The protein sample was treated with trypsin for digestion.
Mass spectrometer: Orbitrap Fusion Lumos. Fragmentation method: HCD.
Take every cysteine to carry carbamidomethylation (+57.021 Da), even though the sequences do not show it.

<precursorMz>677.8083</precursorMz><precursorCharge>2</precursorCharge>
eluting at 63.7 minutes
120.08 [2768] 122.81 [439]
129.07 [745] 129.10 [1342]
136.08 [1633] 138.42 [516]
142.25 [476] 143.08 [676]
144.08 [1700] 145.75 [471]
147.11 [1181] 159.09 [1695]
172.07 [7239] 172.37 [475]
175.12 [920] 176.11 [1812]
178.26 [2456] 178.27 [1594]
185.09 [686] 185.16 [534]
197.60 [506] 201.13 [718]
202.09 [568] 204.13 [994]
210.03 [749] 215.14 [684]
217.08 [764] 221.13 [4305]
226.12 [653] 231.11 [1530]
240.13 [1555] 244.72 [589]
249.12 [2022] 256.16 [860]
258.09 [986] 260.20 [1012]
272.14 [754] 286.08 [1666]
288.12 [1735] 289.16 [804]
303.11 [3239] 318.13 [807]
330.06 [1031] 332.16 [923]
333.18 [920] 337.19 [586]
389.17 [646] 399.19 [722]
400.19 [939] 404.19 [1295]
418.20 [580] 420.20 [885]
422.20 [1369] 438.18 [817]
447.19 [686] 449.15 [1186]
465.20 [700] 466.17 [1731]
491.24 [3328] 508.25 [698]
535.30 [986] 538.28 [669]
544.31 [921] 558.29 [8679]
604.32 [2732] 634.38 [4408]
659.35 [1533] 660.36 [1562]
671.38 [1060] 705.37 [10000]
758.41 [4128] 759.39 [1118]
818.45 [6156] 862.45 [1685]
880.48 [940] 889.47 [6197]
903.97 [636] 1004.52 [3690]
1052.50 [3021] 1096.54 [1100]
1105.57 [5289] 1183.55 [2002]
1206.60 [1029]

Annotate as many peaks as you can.
- y(1)-H2O, 129.10
- immonium Y, 136.08
- a(1), 144.08
- y(1), 147.11
- b(1), 172.07
- b(2)-NH3, 286.08
- b(2), 303.11
- internal-MSL, 332.16
- y(3), 333.18
- a(3), 438.18
- b(3)-NH3, 449.15
- b(3), 466.17
- y(5), 558.29
- y(6), 671.38
- y(7), 758.41
- y(9), 1052.50
- y(10), 1183.55

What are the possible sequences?
1. (carb)-QMYMSLPQGEK (confidence 0.85)

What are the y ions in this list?
y1, y3, y5, y6, y7, y9 and y10.

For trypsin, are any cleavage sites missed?
None present.